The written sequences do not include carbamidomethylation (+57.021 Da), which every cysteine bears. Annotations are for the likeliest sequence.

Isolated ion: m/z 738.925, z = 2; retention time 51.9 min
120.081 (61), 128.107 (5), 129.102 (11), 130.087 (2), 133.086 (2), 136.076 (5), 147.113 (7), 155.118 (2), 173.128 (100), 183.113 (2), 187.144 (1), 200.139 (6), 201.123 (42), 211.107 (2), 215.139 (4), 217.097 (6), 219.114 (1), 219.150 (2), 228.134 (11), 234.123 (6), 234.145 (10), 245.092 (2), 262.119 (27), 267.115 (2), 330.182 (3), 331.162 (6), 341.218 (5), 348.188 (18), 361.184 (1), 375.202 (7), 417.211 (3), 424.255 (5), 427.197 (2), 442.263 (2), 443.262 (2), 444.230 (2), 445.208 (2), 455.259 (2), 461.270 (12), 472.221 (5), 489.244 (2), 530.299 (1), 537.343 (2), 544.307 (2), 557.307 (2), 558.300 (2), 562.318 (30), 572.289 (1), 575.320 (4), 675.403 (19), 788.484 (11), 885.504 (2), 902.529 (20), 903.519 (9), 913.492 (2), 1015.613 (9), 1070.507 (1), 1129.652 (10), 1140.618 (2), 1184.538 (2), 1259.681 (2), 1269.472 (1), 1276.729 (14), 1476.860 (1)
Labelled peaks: immonium F at 120.081, y1-H2O at 129.102, y1-NH3 at 130.087, y1 at 147.113, a2 at 173.128, b2-H2O at 183.113, internal IT-CO at 187.144, internal NL-CO at 200.139, b2 at 201.123, internal IT at 215.139, internal NL at 228.134, internal FN-CO at 234.123, y2 at 234.145, internal FN at 262.119, b3-H2O at 330.182, y3-NH3 at 331.162, internal LNL at 341.218, b3 at 348.188, internal VFN at 361.184, internal FNL at 375.202, internal NLIT at 442.263, y4-H2O at 443.262, b4-NH3 at 445.208, internal NLNL at 455.259, y4 at 461.270, internal FNLN at 489.244, y5-H2O at 544.307, b5-H2O at 557.307, y5 at 562.318, b5 at 575.320, y6 at 675.403, y7 at 788.484, y8-NH3 at 885.504, y8 at 902.529, y9 at 1015.613, b10 at 1129.652, y11 at 1276.729
Putative peptide: TVFNLNLITLNSK
Certainty: 0.99
PTMs: none
Chemical formula: C67H113N17O20
Monoisotopic mass: 1475.8348 Da
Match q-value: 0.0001
Source protein: Tol-Pal system protein TolB (tolB, O25751)
Residues the ladder does not order: T1-V2

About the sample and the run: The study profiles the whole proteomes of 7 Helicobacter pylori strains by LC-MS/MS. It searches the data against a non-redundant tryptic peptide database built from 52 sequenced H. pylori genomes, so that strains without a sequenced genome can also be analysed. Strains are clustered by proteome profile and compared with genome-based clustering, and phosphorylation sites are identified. Digestion was done with trypsin.